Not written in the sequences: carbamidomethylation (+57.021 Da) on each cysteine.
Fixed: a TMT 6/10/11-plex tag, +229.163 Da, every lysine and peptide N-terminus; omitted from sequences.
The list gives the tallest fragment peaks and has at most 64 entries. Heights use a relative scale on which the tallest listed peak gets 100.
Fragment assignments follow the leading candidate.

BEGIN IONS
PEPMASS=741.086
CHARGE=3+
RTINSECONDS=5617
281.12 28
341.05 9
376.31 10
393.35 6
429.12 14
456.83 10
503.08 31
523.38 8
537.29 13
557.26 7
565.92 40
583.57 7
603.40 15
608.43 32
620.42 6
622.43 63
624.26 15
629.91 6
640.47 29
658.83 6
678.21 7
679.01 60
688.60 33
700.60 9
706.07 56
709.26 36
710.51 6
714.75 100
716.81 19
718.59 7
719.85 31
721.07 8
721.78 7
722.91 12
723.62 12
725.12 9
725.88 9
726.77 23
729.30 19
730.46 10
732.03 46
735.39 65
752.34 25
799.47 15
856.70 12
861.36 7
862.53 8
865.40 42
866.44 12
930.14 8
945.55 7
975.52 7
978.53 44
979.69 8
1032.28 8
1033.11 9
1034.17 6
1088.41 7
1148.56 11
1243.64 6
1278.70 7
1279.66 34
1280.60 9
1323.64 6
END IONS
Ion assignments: 622.43 is b(9)^2 | 679.01 is b(10)^2 | 978.53 is y(8) | 865.40 is y(7) | 565.92 is b(8)^2 | 752.34 is y(6) | 799.47 is b(12)^2 or b(5)-H2O | 624.26 is y(5) | 537.29 is b(7)^2 or y(9)-H2O^2 | 856.70 is b(13)^2 | 866.44 is y(7) 13C | 1148.56 is y(10) | 930.14 is b(14)^2 | 979.69 is y(8) 13C | 945.55 is b(6) | 1243.64 is b(9) | 629.91 is y(11)-H2O^2
Plausible peptides:
* RLFNGQQGIIIQNFSTR (prob. 99%)
Modified residues: only the fixed ones
Cleavages seen: 9 of 16
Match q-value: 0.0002
Protein: Neuronal growth regulator 1 (Negr1, Q80Z24)
Organism: Mus musculus
Measured neutral mass: 2220.236 Da
Order not fixed by the main ion series: R1-Q6, S15-R17

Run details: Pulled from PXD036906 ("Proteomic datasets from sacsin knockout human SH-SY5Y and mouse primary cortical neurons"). Sample species: Mus musculus. The protease used was trypsin. Ions fragmented via CID. The fragment scans are low resolution (about ±0.5 m/z).